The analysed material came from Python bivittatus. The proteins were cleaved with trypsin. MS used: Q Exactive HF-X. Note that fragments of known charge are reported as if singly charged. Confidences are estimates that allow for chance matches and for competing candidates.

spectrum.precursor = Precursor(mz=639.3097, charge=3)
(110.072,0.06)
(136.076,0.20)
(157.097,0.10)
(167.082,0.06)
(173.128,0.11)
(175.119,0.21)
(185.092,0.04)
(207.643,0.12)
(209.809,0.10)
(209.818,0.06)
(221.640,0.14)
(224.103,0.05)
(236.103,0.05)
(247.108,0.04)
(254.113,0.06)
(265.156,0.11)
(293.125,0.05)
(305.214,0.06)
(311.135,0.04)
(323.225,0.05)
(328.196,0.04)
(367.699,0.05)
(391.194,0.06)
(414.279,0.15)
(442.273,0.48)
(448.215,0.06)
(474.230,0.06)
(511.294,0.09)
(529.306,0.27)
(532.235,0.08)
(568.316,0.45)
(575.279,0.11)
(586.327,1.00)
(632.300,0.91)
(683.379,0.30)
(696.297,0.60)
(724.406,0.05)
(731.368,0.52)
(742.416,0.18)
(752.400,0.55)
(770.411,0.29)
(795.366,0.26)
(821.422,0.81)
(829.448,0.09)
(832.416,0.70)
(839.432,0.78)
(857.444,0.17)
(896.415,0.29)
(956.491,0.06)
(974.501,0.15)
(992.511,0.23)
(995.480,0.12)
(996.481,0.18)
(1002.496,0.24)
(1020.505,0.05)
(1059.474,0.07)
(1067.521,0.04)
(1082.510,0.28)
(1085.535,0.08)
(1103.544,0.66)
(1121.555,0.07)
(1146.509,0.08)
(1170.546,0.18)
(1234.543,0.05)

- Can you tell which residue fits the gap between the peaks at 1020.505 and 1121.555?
  The step is 101.050; threonine (T) has residue mass 101.048 and matches it.

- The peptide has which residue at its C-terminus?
  Arginine, i.e. R.

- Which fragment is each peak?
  [(175.119, "y1"), (391.194, "y3"), (696.297, "y6"), (795.366, "y7"), (896.415, "y8"), (1059.474, "y9"), (1146.509, "y10"), (442.273, "b1"), (221.640, "b1++"), (529.306, "b2"), (265.156, "b2++"), (586.327, "b3"), (683.379, "b4"), (770.411, "b5"), (857.444, "b6"), (1020.505, "b7"), (1121.555, "b8"), (474.230, "y4-CH4SO"), (575.279, "y5-CH4SO"), (311.135, "y5-H2O++"), (632.300, "y6-CH4SO"), (731.368, "y7-CH4SO"), (832.416, "y8-CH4SO"), (995.480, "y9-CH4SO"), (1082.510, "y10-CH4SO"), (511.294, "b2-H2O"), (568.316, "b3-H2O"), (752.400, "b5-H2O"), (839.432, "b6-H2O"), (1002.496, "b7-H2O"), (1103.544, "b8-H2O"), (414.279, "a1"), (742.416, "a5"), (829.448, "a6"), (992.511, "a7"), (157.097, "internal VG"), (167.082, "internal PS-H2O"), (185.092, "internal PS"), (110.072, "imm(H)"), (136.076, "imm(Y)"), (305.214, "tag ion")]

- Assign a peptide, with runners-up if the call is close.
  [+304.2071]-HSGPSSYTVGTM[+15.9949]SER (very strong, 99%)

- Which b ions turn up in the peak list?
  b1, b2, b3, b4, b5, b6, b7 and b8.